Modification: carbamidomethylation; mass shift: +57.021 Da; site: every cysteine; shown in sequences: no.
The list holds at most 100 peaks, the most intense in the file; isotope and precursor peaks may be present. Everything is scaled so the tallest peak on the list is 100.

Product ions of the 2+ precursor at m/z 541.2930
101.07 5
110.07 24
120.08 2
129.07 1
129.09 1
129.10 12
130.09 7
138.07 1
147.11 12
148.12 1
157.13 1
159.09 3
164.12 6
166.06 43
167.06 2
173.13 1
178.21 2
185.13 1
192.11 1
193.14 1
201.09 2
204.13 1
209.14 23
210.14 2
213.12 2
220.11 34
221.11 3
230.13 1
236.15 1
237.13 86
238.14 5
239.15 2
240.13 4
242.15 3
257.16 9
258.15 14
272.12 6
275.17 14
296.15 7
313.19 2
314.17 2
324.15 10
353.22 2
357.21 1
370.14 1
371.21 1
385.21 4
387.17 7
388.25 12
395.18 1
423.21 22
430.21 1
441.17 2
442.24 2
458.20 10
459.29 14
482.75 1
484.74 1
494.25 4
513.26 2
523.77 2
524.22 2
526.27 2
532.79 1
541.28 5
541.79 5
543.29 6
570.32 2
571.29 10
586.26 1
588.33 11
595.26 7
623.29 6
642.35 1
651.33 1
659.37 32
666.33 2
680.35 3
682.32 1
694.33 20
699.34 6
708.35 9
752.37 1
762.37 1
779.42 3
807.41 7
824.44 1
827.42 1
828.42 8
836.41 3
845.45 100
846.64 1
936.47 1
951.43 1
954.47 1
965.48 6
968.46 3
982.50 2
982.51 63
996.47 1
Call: VHWAEALQK, 0.99
PTMs: none
Formula: C50H76N14O13
Error: -0.2 ppm
Residues the ladder does not order: none
Explained peaks:
mz,ion
845.45,y7
237.13,b2
982.51,y8
659.37,y6
110.07,immonium H
209.14,a2
423.21,b3
694.33,b6
275.17,y2
258.15,y2-NH3
459.29,y4
147.11,y1
129.10,y1-H2O
388.25,y3
588.33,y5
458.20,internal WAEA
324.15,internal HW
257.16,y2-H2O
828.42,y7-NH3
130.09,y1-NH3
807.41,b7
296.15,internal HW-CO
387.17,internal WAE
623.29,b5
272.12,internal AEA
965.48,y8-NH3
101.07,immonium Q
238.14,b2 M+1
385.21,internal AEAL
494.25,b4
242.15,internal LQ
159.09,immonium W
779.42,a7
201.09,internal AE
313.19,internal ALQ
570.32,y5-H2O
524.22,internal HWAE
314.17,internal EAL
210.14,a2 M+1
185.13,internal AL
395.18,internal HWA
642.35,y6-NH3
482.75,y8-H2O²⁺
148.12,y1 M+1
157.13,internal AL-CO

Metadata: Conditions of this sample: material: cells. Protein cleavage by trypsin. Note that the instrument was Orbitrap Fusion Lumos.